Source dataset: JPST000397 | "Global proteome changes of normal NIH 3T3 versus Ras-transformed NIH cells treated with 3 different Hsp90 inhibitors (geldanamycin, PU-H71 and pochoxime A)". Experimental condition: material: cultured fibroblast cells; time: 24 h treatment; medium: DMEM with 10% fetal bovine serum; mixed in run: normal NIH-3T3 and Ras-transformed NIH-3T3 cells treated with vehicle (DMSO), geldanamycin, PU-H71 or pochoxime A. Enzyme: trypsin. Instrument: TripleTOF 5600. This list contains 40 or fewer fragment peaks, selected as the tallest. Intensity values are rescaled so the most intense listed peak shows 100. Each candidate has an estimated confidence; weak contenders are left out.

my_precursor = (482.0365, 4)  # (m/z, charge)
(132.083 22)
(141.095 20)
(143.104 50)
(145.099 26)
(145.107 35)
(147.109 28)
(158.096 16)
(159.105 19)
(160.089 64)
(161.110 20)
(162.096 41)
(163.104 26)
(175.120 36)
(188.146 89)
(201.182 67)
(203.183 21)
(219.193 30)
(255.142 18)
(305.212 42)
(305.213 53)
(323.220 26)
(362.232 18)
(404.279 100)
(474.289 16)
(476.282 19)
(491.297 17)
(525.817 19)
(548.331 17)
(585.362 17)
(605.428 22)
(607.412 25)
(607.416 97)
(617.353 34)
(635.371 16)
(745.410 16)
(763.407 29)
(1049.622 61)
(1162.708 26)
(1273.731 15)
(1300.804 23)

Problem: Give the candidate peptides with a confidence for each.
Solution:
1. (+304.21)-VSGSQIVDIDK(+304.21)R: 0.99

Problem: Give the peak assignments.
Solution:
175.120,y1
305.212,cleaved tag
404.279,b1
548.331,b3
607.416,y2
617.353,b4-H2O
635.371,b4
745.410,b5-H2O
1049.622,y6
1162.708,y7
1273.731,y8-NH3

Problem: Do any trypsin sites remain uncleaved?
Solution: Uncut after K11; total 1.